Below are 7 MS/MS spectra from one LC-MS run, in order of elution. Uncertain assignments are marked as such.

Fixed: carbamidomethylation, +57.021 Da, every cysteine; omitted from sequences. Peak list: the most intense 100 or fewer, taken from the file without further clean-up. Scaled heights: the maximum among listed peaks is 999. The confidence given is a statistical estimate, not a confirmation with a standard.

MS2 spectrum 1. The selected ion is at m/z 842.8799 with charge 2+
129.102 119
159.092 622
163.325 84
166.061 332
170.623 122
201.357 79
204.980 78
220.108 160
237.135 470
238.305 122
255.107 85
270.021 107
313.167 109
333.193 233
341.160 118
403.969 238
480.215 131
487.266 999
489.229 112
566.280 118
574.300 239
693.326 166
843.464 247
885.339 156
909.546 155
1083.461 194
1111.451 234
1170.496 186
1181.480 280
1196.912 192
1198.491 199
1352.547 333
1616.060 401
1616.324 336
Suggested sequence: VHCDDRDNVSPGWK
Chance of being right: 90%
Assignments:
ion	m/z
y1-H2O	129.102
Imm-W	159.092
b2	237.135
y2	333.193
int. PGW	341.160
y4	487.266
y5	574.300
a9	1083.461
b9	1111.451
a10	1170.496
b10	1198.491

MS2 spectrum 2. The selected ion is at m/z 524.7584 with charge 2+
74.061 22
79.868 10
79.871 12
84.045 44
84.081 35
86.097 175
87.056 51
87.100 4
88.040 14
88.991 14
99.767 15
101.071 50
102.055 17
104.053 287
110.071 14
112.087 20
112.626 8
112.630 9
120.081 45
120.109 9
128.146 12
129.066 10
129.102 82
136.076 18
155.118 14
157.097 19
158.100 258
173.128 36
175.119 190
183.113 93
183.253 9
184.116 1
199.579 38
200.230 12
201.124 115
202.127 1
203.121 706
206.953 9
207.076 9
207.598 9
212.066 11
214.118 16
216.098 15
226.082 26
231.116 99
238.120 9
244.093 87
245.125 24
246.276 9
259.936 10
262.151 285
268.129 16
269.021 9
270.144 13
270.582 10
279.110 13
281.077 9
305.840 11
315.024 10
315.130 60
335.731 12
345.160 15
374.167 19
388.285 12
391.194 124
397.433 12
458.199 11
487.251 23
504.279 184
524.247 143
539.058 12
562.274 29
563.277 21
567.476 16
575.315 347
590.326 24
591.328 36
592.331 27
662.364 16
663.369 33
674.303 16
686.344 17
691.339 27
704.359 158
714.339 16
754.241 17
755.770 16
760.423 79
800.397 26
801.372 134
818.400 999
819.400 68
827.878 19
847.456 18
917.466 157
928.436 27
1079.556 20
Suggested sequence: MVNEALSER
Chance of being right: 98%
Assignments:
ion	m/z
Imm-E-H2O	84.045
Imm-L/I	86.097
Imm-N	87.056
Imm-L/I isotope	87.100
Imm-E	102.055
Imm-M	104.053
Imm-R-NH3	112.087
int. LS-CO	173.128
y1	175.119
int. LS-H2O	183.113
int. LS-H2O isotope	184.116
int. LS	201.124
int. LS isotope	202.127
a2	203.121
int. VN	214.118
int. NE-CO	216.098
int. NE-H2O	226.082
b2	231.116
int. NE	244.093
int. NEA	315.130
b3	345.160
y3-NH3	374.167
y3	391.194
y4-NH3	487.251
y4	504.279
y5	575.315
y6-H2O	686.344
y6	704.359
y7-H2O	800.397
y7-NH3	801.372
y7	818.400
y7 isotope	819.400
y8	917.466

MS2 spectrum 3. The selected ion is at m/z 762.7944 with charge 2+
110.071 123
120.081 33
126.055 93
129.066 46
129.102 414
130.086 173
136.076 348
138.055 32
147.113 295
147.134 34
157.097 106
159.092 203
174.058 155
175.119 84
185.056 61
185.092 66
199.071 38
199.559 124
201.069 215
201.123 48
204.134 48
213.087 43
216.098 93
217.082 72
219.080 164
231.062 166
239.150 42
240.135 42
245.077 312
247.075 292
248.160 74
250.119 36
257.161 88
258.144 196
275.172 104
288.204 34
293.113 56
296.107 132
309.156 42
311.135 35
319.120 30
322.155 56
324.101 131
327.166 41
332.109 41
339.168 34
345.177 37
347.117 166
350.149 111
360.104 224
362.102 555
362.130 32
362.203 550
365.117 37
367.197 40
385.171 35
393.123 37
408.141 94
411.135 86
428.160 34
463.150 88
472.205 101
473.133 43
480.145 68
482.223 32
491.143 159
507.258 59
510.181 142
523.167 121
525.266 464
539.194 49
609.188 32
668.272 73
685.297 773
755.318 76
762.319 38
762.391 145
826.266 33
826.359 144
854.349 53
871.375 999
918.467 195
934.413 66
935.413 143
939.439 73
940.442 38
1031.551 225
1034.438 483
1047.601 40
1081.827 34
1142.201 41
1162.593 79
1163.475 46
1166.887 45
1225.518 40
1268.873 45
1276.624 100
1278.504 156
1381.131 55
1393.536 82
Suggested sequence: MDDEYWCYSQK
Chance of being right: 99%
Assignments:
ion	m/z
y1-H2O	129.102
y1-NH3	130.086
Imm-Y	136.076
y1	147.113
Imm-W	159.092
int. SQ	216.098
int. DE-CO	217.082
a2	219.080
int. DD	231.062
int. DE	245.077
b2	247.075
y2-H2O	257.161
y2-NH3	258.144
y2	275.172
int. EY	293.113
int. CY-CO	296.107
int. WC-CO	319.120
int. YW-CO	322.155
int. CY	324.101
y3-NH3	345.177
int. WC	347.117
int. YW	350.149
int. DDE	360.104
b3	362.102
y3	362.203
int. CYS-H2O	393.123
int. DEY	408.141
int. CYS	411.135
a4	463.150
b4-H2O	473.133
b4	491.143
y4-H2O	507.258
int. YWC	510.181
int. DDEY	523.167
y4	525.266
int. CYSQ	539.194
y5-NH3	668.272
y5	685.297
y6-NH3	854.349
y6	871.375
y7	1034.438
y8	1163.475
y9	1278.504
y10	1393.536
Further peaks fit a co-eluting peptide: SPTADILATGDDYGK [z=2] - b2 185.092, y2 204.134, y3 367.197, b5 472.205, y4 482.223, y7 755.318, y8 826.359, y9 939.439

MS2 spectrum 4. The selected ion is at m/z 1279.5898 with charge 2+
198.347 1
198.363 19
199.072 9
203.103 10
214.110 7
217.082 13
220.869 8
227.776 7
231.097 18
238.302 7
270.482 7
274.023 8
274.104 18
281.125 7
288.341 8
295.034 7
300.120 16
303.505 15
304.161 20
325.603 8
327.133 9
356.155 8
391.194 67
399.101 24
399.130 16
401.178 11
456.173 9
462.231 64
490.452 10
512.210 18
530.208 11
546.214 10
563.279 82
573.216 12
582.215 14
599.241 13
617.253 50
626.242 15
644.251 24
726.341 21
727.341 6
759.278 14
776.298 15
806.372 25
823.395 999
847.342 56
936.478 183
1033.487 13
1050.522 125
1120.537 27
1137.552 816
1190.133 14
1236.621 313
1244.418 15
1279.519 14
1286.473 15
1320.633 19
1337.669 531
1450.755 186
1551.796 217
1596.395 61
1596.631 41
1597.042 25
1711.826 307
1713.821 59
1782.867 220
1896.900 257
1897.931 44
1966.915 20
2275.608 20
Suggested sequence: TESEGSANACTLTVSNLPYTASER
Chance of being right: 99%
Assignments:
ion	m/z
int. ES-H2O	199.072
a2	203.103
int. ES	217.082
b2	231.097
int. SEG	274.104
b3-H2O	300.120
y2	304.161
y3	391.194
y4	462.231
y5	563.279
b6-H2O	573.216
b7-H2O	644.251
y6	726.341
y6 isotope	727.341
b8-NH3	759.278
b8	776.298
y7-NH3	806.372
y7	823.395
b9	847.342
y8	936.478
y9-NH3	1033.487
y9	1050.522
y10	1137.552
y11	1236.621
y12-NH3	1320.633
y12	1337.669
y13	1450.755
y14	1551.796
y15	1711.826
y16	1782.867
y17	1896.900

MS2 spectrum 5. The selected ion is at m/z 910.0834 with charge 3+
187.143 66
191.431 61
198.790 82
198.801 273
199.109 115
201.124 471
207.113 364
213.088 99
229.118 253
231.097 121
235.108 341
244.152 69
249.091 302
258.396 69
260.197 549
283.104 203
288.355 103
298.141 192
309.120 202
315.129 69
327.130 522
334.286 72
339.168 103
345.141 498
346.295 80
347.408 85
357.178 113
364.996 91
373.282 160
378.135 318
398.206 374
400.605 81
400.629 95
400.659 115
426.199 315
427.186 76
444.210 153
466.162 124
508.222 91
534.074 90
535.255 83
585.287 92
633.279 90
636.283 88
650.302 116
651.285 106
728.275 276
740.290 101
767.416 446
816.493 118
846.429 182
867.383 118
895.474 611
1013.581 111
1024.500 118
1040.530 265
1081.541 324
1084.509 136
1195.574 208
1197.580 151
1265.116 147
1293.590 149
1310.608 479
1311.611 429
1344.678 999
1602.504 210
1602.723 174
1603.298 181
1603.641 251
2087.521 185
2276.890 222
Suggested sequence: ETNVSSSDEPTGTIDNGEQSCFILK
Chance of being right: 90%
Assignments:
ion	m/z
y3^2	187.143
b2-H2O	213.088
b2	231.097
y2	260.197
int. GEQ	315.129
b3-H2O	327.130
b3	345.141
int. PTGT	357.178
y3	373.282
b4-H2O	426.199
b4-NH3	427.186
b4	444.210
int. SCFI	508.222
int. PTGTID	585.287
y6	767.416
y7	895.474
y8	1024.500
y9	1081.541
y10	1195.574
y11-NH3	1293.590
y11	1310.608
y11 isotope	1311.611

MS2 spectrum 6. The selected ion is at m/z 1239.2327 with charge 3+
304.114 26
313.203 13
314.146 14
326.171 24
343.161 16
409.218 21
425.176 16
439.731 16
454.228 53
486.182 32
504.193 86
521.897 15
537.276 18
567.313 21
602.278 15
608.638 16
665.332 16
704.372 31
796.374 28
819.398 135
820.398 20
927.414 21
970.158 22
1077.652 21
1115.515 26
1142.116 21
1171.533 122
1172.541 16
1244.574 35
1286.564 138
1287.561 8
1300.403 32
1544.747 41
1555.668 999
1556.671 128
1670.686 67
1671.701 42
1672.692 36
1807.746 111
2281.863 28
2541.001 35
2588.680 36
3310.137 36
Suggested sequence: AESTDINAVQQGQPLDQIHDPGDDLMMMQQSFR
Chance of being right: 90%
Assignments:
ion	m/z
int. STD	304.114
int. QQG	314.146
int. PLD	326.171
int. DIN	343.161
y3	409.218
int. QPLD	454.228
b5-H2O	486.182
b5	504.193
y4	537.276
int. PLDQI	567.313
y5	665.332
int. PLDQIH	704.372
y6	796.374
y7	927.414
y9	1171.533
y9 isotope	1172.541
y10	1286.564
y10 isotope	1287.561
y13	1555.668
y13 isotope	1556.671
y14	1670.686
y14 isotope	1671.701
y14 2nd isotope	1672.692
y15	1807.746

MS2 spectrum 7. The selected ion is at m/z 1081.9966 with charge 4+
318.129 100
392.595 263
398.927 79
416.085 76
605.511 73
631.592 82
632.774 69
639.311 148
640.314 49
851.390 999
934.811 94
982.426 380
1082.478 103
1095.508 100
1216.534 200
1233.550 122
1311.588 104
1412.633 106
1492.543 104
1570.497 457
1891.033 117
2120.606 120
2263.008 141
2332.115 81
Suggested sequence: LINYSMDHSQDELSPFHAETDVVANVTTDLMPDFTESR
Chance of being right: 60%
Assignments:
ion	m/z
int. TTD	318.129
y5	639.311
y5 isotope	640.314
y7	851.390
y8	982.426
y9	1095.508
y11	1311.588
y12	1412.633

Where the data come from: The sample was prepared from Schistosoma mansoni. The study maps the proteins of the esophagus and gut of adult Schistosoma mansoni to find vaccine candidates targeted by protective immunity. Dissected esophageal fragments and male heads were compared by shotgun proteomics with the posterior third of the male body, used as a reference proteome for relative quantification. The sample: material: esophageal fragment; time: adult, 45 days after mouse infection. Protein digestion was performed with trypsin.